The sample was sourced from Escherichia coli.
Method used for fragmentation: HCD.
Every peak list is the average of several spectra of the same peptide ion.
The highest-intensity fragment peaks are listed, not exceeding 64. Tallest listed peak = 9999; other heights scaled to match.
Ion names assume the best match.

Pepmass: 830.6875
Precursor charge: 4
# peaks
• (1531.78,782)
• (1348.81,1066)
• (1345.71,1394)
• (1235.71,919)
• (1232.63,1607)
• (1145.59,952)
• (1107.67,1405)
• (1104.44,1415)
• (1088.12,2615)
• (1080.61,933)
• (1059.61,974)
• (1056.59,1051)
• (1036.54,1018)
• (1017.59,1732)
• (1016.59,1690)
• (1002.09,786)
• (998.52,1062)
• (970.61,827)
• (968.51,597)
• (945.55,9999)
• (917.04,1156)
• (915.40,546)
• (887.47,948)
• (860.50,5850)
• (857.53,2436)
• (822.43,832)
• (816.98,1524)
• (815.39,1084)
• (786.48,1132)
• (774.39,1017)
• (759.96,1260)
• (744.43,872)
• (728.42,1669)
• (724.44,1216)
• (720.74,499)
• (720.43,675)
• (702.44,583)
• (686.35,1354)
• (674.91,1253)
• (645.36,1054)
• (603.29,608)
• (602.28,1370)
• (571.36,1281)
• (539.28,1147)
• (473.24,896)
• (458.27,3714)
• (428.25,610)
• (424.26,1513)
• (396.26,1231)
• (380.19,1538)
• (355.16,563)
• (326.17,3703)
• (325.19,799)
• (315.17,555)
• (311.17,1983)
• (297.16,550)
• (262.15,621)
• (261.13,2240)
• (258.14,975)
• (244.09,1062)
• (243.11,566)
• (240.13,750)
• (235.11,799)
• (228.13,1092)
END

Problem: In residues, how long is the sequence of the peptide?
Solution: It contains 31 residues.

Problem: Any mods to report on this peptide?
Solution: Yes. Mods: deamidation on N12.

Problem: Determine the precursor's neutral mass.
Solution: That works out to 3318.721 Da: (m/z − 1.00728) × 4.

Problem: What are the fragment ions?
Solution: 240.13 int(GLS-H2O), 244.09 int(EN), 258.14 int(GLS), 262.15 y2, 297.16 int(LSN-H2O), 311.17 b3, 315.17 int(LSN), 325.19 int(NPI), 326.17 int(PID), 396.26 a4, 424.26 b4, 458.27 y4, 473.24 int(PIDF), 539.28 b5, 571.36 y5, 602.28 int(PIDFE), 603.29 int(PIDFE) iso1, 674.91 y12++, 686.35 b6, 724.44 y13++, 759.96 y14++, 786.48 y7, 815.39 b7, 816.98 y15++, 857.53 y8, 860.50 y16++, 917.04 y17++, 945.55 y18++, 970.61 y9, 1002.09 y19++, 1059.61 y20++, 1088.12 y21++, 1107.67 y10, 1235.71 y11, 1348.81 y12

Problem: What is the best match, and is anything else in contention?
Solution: VNPIDFENSEGN[Deamidated]LGLSNAVLQHLASKLPVSR
Certainty: probable, 95%